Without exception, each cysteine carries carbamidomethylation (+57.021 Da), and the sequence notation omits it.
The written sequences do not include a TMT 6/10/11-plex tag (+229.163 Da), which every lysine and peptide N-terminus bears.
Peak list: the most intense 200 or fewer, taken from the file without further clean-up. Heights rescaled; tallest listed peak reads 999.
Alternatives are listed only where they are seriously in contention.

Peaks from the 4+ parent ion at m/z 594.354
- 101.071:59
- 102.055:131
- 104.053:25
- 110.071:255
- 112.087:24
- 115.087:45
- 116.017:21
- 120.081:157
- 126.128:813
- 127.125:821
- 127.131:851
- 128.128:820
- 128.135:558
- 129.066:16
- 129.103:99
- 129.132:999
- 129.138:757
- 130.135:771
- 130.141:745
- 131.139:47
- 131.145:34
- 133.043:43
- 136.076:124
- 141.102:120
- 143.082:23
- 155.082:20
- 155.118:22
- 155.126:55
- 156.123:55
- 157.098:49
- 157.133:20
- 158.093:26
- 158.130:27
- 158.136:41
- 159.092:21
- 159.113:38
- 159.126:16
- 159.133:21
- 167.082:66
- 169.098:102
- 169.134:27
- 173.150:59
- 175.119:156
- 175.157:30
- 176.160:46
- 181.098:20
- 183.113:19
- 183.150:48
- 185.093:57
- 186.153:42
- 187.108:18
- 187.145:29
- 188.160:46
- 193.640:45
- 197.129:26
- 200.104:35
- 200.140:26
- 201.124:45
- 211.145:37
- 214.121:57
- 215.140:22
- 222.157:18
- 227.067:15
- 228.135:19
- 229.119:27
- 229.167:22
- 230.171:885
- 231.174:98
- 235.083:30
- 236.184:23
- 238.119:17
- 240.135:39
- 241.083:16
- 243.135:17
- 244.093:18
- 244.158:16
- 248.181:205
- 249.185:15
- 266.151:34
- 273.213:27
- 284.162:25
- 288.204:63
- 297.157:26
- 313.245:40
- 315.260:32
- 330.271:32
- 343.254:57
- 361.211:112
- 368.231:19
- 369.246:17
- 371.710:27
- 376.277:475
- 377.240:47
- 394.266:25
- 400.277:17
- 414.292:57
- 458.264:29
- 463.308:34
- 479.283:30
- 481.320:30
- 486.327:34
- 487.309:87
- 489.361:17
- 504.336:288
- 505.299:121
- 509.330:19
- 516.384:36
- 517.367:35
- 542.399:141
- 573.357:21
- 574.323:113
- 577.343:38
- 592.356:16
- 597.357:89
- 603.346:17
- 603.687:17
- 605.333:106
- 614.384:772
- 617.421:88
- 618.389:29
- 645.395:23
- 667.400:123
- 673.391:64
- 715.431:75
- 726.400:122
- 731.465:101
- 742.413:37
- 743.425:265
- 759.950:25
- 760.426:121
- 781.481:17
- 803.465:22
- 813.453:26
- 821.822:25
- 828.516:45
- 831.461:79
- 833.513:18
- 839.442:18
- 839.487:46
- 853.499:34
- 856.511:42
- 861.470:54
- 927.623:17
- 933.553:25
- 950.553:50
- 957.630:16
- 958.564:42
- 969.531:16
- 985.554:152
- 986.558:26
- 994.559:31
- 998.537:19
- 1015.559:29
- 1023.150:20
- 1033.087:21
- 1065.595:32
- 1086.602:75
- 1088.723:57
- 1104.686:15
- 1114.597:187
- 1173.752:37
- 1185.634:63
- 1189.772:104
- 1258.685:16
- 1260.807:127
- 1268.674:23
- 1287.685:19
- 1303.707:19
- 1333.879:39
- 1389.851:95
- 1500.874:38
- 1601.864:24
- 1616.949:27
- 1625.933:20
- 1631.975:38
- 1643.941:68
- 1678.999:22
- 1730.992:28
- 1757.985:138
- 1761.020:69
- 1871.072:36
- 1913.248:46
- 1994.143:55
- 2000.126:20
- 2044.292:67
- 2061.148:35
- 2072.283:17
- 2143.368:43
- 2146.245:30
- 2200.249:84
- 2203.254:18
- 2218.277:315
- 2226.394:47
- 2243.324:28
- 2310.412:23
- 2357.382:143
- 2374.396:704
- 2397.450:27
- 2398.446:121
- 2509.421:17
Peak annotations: Imm-Q = 101.071 | Imm-E = 102.055 | Imm-R-NH3 = 112.087 | reporter ion = 126.128 | reporter ion = 127.125 | reporter ion = 127.131 | reporter ion = 128.128 | reporter ion = 128.135 | reporter ion = 129.132 | reporter ion = 129.138 | reporter ion = 130.135 | reporter ion = 130.141 | reporter ion = 131.139 | reporter ion = 131.145 | b(1)++ = 193.640 | intact tag = 230.171 | intact tag M+1 = 231.174 | y(2)-NH3++ = 244.158 | y(1)+ = 376.277 | y(2)-H2O+ = 486.327 | y(2)-NH3+ = 487.309 | y(2)+ = 504.336 | int. TKN = 573.357 | b(3)-NH3+ = 597.357 | b(3)+ = 614.384 | y(3)+ = 617.421 | a(4)+ = 715.431 | b(4)-NH3+ = 726.400 | y(4)+ = 731.465 | b(4)+ = 743.425 | y(9)++ = 759.950 | a(5)+ = 828.516 | b(5)-NH3+ = 839.487 | b(5)+ = 856.511 | b(6)+ = 985.554 | b(6)+ M+1 = 986.558 | a(7)+ = 1086.602 | y(5)+ = 1088.723 | b(7)+ = 1114.597 | b(8)+ = 1185.634 | y(6)+ = 1189.772 | y(7)+ = 1260.807 | b(9)-H2O+ = 1268.674 | y(8)+ = 1389.851 | y(9)-H2O+ = 1500.874 | b(10)-H2O+ = 1625.933 | y(10)+ = 1631.975 | b(10)+ = 1643.941 | b(11)+ = 1757.985 | y(11)+ = 1761.020 | b(12)+ = 1871.072 | precursor+ = 2374.396
Candidate: RLDELEEATKNLQK - 0.99
Elemental formula: C95[13C]12H183N24[15N]3O32
Calculated mass: 2373.3836 Da
Intensity explained: 66%
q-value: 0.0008
Source protein: Leucine zipper protein 1 (LUZP1, Q86V48)
Precursor neutral mass: 2373.387 Da

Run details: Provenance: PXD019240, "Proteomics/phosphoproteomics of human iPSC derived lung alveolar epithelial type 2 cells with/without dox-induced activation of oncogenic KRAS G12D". Source organism: Homo sapiens. Experimental condition: strain: iPSC line with NKX2-1 GFP and SFTPC tdTomato reporters; material: iPSC-derived alveolar epithelial type 2 cells; genotype: doxycycline-inducible KRAS G12D in AAVS1; extract: whole proteome; tmt mix: doxycycline vs vehicle. For digestion, trypsin was used. MS used: Q Exactive HF-X. Note that fragments of known charge are reported as if singly charged.